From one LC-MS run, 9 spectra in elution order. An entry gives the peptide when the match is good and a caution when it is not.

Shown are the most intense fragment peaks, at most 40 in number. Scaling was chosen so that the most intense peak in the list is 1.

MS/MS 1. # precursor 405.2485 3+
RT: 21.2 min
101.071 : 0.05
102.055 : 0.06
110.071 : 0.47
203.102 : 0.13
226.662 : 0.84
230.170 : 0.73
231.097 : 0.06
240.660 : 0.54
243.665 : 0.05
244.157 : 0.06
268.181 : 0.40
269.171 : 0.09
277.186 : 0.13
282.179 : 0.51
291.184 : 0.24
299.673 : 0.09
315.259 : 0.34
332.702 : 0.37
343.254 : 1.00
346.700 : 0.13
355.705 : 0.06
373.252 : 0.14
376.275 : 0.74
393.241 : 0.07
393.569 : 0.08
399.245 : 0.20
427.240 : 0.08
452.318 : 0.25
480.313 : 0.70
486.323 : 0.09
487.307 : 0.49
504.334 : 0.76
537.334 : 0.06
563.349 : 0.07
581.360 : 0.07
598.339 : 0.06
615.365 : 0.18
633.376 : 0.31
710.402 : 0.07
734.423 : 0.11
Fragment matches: imm. H at 110.071; intact tag at 230.170; b2++ at 240.660; b4++ at 346.700; y1 at 376.275; a2 at 452.318; b2 at 480.313
Proposed peptide: [TMT6plex]-HIDPSGK[TMT6plex] at M+2 0.35

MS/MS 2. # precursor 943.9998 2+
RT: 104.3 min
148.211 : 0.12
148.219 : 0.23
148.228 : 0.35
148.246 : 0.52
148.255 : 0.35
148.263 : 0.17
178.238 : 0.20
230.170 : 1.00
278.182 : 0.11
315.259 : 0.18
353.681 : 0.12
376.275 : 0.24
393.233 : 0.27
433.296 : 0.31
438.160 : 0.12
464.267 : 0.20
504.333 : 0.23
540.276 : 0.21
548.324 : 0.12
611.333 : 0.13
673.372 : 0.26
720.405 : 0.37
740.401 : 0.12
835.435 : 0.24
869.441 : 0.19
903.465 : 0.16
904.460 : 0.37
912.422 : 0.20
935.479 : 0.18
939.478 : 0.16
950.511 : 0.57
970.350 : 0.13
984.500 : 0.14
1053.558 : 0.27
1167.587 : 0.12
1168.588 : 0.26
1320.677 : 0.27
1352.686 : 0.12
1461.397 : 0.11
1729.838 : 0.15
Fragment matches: intact tag at 230.170; y1 at 376.275; b1 at 393.233; b2 at 464.267; b3 at 611.333; y5 at 720.405; y6 at 835.435; parent-NH3++ at 935.479; b6 at 939.478; b8 at 1167.587
Proposed peptide: [TMT6plex]-YAFQEALN[Deamidated]SAGEK[TMT6plex] 0.99
Elemental formula: C79[13C]8H133N17[15N]2O27
Monoisotopic mass: 1885.9827 Da
Organism: Felis catus

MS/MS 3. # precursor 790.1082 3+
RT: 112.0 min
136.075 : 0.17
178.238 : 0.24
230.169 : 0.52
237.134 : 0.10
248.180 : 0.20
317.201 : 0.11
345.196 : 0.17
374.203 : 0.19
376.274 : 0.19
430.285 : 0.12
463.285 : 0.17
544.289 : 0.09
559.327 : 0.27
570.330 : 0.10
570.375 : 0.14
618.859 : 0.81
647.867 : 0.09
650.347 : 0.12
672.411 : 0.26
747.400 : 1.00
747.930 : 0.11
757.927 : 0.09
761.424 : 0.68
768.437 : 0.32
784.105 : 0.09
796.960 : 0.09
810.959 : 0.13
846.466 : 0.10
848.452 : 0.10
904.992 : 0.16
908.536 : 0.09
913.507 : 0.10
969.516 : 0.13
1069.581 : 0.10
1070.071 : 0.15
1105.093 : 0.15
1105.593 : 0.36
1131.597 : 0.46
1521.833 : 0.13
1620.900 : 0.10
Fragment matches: intact tag at 230.169; b1 at 317.201; b2 at 430.285; b3 at 559.327; b4 at 672.411; y15++ at 904.992
Proposed peptide: [TMT6plex]-SLELLMRTLGAC[Carbamidomethyl]QPFFVR at M+1 0.40

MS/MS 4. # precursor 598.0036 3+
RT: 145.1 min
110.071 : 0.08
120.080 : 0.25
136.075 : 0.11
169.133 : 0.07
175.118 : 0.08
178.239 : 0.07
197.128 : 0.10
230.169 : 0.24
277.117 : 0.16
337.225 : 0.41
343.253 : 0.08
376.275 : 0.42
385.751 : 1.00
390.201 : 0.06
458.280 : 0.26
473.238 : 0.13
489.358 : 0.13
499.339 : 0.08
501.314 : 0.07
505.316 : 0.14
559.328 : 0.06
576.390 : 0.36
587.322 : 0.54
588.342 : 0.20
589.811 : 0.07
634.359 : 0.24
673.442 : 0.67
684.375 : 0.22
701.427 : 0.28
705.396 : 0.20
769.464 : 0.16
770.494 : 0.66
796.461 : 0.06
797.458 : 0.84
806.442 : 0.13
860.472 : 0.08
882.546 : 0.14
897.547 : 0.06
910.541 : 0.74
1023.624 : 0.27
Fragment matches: y1 at 175.118; y5 at 501.314; y6 at 588.342; b6-NH3 at 634.359; y7 at 701.427; y9 at 897.547
Proposed peptide: NNPVLLEDPVLSAIAAR 0.85
Elemental formula: C79H134N22O25
Monoisotopic mass: 1790.9890 Da

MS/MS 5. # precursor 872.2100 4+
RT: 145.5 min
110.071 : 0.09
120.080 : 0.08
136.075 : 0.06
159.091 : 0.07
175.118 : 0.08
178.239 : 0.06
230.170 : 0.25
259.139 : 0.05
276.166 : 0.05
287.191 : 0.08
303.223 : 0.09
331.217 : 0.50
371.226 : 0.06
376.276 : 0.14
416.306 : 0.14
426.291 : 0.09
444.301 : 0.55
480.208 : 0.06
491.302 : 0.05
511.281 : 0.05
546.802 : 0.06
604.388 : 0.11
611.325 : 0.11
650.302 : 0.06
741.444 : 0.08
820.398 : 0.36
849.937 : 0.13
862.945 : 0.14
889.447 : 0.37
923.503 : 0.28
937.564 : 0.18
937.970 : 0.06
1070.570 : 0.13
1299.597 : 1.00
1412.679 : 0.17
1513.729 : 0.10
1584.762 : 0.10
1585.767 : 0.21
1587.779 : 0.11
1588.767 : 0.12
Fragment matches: imm. H at 110.071; imm. F at 120.080; imm. Y at 136.075; imm. W at 159.091; intact tag at 230.170; y4++ at 371.226; y1 at 376.276; y2 at 491.302; y3 at 604.388; y4 at 741.444; b13++ at 889.447; y6 at 937.564; b14++ at 937.970
Proposed peptide: [TMT6plex]-FFIIAC[Carbamidomethyl]DRPQQGDPPYQWVPVHLDK[TMT6plex] at M+1 0.85
Elemental formula: C157[13C]8H244N38[15N]2O41S
Monoisotopic mass: 3483.8167 Da
Organism: Felis catus

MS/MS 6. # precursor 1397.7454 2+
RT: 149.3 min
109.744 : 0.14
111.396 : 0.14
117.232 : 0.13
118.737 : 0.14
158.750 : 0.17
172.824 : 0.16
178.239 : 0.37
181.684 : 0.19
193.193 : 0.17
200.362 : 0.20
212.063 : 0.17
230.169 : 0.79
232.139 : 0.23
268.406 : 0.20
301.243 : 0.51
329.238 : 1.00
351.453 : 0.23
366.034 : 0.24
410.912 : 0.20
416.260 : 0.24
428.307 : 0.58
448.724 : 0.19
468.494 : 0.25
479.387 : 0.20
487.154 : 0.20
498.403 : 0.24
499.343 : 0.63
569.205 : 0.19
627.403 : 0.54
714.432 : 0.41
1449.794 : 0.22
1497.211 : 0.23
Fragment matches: intact tag at 230.169; y2 at 232.139; a1 at 301.243; b1 at 329.238; y4 at 416.260; b2 at 428.307; b3 at 499.343; b4 at 627.403; b5 at 714.432
Proposed peptide: [TMT6plex]-VVAQSTSGGETIEGEYNTVLLAIGR at M+1 0.90
Elemental formula: C118[13C]4H202N31[15N]O42
Monoisotopic mass: 2792.4759 Da
Organism: Felis catus

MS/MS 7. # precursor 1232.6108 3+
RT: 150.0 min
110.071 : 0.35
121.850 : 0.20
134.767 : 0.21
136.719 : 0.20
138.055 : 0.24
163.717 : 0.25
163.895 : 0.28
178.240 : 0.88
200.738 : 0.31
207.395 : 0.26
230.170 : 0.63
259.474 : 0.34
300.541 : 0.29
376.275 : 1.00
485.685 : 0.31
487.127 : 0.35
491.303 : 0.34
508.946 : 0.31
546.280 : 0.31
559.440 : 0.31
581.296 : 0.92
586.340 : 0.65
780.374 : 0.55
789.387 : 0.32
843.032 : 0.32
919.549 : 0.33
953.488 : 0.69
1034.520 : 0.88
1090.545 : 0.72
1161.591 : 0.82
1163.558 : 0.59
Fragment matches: imm. H at 110.071; intact tag at 230.170; y1 at 376.275; y2 at 491.303; b8++ at 581.296; b3 at 586.340; b12-H2O++ at 780.374; b12++ at 789.387; b6 at 953.488; y7 at 1034.520; b7 at 1090.545; b8 at 1161.591; y8 at 1163.558
Proposed peptide: [TMT6plex]-LQDYGFHAPTMSWPVAGTLMVEPTESEDK[TMT6plex] at M+1 0.90
Elemental formula: C160[13C]8H254N36[15N]2O51S2
Monoisotopic mass: 3693.8101 Da
Organism: Felis catus

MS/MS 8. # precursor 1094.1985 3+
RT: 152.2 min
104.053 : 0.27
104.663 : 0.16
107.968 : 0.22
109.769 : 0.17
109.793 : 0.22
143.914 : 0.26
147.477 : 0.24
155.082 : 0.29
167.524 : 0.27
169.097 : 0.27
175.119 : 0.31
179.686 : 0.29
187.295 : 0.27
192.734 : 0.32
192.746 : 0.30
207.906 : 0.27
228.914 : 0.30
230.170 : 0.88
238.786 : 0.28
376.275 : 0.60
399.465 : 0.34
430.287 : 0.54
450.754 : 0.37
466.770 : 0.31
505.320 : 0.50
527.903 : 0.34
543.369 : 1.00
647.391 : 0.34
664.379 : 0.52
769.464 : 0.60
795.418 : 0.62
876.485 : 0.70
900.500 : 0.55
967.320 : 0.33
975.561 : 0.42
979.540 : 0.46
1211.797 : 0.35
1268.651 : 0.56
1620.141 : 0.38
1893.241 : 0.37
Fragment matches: imm. M at 104.053; intact tag at 230.170; y1 at 376.275; b2 at 430.287; y2 at 505.320; b3 at 543.369; b5 at 769.464; y5 at 876.485; b6 at 900.500; y6 at 975.561
Proposed peptide: [TMT6plex]-SLLPEMMNADMDAVDAENQVELEEK[TMT6plex] at M+1 0.85
Elemental formula: C132[13C]8H229N31[15N]2O50S3
Monoisotopic mass: 3278.5762 Da
Organism: Felis catus

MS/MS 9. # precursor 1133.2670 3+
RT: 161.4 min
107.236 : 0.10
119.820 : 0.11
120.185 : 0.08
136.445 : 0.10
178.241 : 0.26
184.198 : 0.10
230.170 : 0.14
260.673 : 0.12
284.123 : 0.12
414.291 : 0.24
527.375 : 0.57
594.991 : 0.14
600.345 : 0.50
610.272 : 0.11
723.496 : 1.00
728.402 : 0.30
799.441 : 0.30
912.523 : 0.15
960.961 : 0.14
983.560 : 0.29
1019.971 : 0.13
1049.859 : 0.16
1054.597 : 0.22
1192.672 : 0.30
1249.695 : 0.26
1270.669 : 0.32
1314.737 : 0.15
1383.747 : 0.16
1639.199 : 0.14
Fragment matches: intact tag at 230.170; internal EGP at 284.123; b2 at 414.291; b3 at 527.375; y5 at 600.345; b5 at 723.496; y6 at 728.402; y7 at 799.441; y8 at 912.523; y9 at 983.560; y10 at 1054.597; b9 at 1192.672; b10 at 1249.695; y12 at 1270.669; y13 at 1383.747
Proposed peptide: [TMT6plex]-ALLPVPDQEGPEEFYVLSEAALAQPQSLR at M+1 0.90
Elemental formula: C151[13C]4H243N36[15N]O48
Monoisotopic mass: 3395.7816 Da
Organism: Felis catus

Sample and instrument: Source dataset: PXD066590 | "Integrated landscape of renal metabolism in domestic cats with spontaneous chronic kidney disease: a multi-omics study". Sampled organism(s): Felis catus. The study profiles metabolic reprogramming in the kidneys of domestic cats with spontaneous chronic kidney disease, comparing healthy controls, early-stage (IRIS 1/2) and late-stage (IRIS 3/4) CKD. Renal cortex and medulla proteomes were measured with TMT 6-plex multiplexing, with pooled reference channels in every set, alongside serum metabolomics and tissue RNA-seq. Recorded for this sample: material: kidney cortex. The peptides result from digestion with trypsin. Source instrument: Orbitrap Fusion Lumos.